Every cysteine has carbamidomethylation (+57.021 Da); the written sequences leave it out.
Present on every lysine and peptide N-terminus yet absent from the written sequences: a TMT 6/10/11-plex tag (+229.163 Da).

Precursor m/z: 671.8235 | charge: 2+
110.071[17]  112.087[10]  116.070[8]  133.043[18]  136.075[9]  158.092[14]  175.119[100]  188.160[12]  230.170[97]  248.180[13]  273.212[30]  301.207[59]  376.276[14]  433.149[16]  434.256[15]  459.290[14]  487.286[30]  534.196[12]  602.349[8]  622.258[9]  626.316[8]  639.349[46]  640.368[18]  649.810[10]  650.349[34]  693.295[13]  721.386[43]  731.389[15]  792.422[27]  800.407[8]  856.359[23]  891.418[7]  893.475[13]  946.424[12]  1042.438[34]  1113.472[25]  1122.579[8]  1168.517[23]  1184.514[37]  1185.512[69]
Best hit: AWYAATCDR
How sure: 99%
Competing matches: none in contention
Modified residues: only the fixed ones | Theoretical neutral mass: 1341.6339 Da | Residues whose order the peaks leave open: C7-D8
Peak assignments:
175.12: y1
622.26: y5
693.30: y6
856.36: y7
1042.44: y8
301.21: b1
487.29: b2
650.35: b3
721.39: b4
792.42: b5
893.48: b6
1168.52: b8
158.09: y1-NH3
433.15: y3-NH3
534.20: y4-NH3
273.21: a1
459.29: a2
112.09: immonium R-NH3
133.04: immonium C(cam)
136.08: immonium Y
230.17: whole tag

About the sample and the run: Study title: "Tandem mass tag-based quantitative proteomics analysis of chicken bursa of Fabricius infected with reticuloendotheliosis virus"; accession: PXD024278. The sample analysed here came from Gallus gallus. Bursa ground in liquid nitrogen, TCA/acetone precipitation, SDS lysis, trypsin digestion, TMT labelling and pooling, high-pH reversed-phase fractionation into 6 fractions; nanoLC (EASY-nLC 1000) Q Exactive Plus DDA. Experimental condition: strain: specific-pathogen-free chicken; material: bursa of Fabricius; fraction: 5. For digestion, trypsin was used. The mass spectrometer used was Q Exactive Plus, with HCD as the fragmentation method.